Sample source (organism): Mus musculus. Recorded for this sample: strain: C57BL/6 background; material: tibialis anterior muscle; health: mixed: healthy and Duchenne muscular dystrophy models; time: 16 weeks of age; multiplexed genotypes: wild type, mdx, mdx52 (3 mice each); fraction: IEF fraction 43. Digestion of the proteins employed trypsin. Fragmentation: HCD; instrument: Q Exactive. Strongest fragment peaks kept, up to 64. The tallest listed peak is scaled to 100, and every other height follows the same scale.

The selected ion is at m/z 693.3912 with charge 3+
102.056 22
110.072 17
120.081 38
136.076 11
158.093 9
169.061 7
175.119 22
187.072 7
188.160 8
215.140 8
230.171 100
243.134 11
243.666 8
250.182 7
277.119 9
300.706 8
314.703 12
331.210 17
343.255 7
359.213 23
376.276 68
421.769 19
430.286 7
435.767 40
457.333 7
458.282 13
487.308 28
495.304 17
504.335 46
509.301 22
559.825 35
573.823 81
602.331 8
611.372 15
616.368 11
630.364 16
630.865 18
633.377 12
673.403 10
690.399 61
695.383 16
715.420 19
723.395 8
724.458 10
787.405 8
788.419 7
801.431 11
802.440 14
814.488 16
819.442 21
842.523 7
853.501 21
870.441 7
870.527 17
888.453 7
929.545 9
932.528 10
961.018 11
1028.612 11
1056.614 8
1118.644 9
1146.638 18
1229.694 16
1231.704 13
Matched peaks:
y1 +K[TMT6plex]	376.276
y2 +Q	504.335
y3 +E	633.377
y4 +G	690.399
y5 +E	819.442
y6 +L	932.528
b1 +[TMT6plex]-I	343.255
b2 2+ +R	250.182
b3 2+ +E	314.703
b5 +LE	870.527
b5 2+	435.767
b6 2+ +F	509.301
b7 +E	1146.638
b7 2+	573.823
b8 2+ +L	630.364
b10 2+ +EG	723.395
y2-NH3	487.308
y5-H2O	801.431
b3-NH3	611.372
b4-NH3	724.458
b5-NH3	853.501
a7	1118.644
internal EG-H2O	169.061
internal EG	187.072
internal EL-CO	215.140
internal EL	243.134
internal EF	277.119
E immonium	102.056
F immonium	120.081
tag ion	230.171
b8 2+ iso1	630.865
Best candidate: [TMT6plex]-IRELEFELEGEQK[TMT6plex] - almost certain, 99%
Elemental formula: C87[13C]8H154N20[15N]2O29
Calculated monoisotopic mass: 2077.1461 Da
Precursor error: +2.7 ppm
Bonds covered: 11 of 12
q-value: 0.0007
From protein: Myosin-3 (Myh3, P13541)
Location: 1820-1832
Measured neutral mass: 2077.152 Da
Apparently also in the isolation window: [TMT6plex]-EVSGIVLEVGR, 2+, precursor 693.91. Ions: y1 175.119, y3 331.210, b2 458.282, b4 602.331, b5 715.420, b6 814.488, y9 929.545, y10 1028.612, b8 1056.614